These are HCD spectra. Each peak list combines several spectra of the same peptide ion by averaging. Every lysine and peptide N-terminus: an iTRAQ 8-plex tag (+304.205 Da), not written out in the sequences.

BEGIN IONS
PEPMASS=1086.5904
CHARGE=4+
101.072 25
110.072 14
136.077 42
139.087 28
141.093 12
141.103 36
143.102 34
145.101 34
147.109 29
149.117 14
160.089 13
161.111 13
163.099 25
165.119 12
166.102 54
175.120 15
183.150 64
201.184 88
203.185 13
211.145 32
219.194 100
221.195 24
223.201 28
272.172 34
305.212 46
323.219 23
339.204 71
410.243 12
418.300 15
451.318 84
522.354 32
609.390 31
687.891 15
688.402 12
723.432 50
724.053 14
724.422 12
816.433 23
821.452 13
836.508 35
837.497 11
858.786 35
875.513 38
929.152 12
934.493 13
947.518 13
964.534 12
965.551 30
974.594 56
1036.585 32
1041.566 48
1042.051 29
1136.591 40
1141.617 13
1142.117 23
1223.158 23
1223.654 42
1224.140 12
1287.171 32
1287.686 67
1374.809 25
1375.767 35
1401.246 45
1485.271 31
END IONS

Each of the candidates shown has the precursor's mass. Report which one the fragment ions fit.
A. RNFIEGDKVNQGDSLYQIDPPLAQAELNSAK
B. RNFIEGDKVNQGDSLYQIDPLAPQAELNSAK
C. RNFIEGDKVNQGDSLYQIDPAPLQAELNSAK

The peptide is RNFIEGDKVNQGDSLYQIDPAPLQAELNSAK (C). Matched fragment ions of the b and y series: 15 for A, 15 for B and 18 for C.

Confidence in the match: 99%
Assigned peaks:
* 101.072 = imm Q
* 136.077 = imm Y
* 305.212 = tag ion
* 339.204 = int(PLQ)
* 410.243 = y5-NH3²⁺
* 451.318 = y1
* 522.354 = y2
* 609.390 = y3
* 687.891 = y10²⁺
* 688.402 = y10²⁺ M+1
* 723.432 = y4
* 836.508 = y5
* 837.497 = y5 M+1
* 934.493 = b19³⁺
* 947.518 = b5-NH3
* 964.534 = b5
* 965.551 = y6
* 1036.585 = y7
* 1041.566 = b13²⁺
* 1042.051 = b13²⁺ M+1
* 1136.591 = b7
* 1141.617 = b15²⁺
* 1142.117 = b15²⁺ M+1
* 1223.158 = b16²⁺
* 1223.654 = b16²⁺ M+1
* 1224.140 = b16²⁺ M+2
* 1287.171 = b17²⁺
* 1287.686 = b17²⁺ M+1
* 1374.809 = y10
* 1401.246 = b19²⁺
* 1485.271 = b21²⁺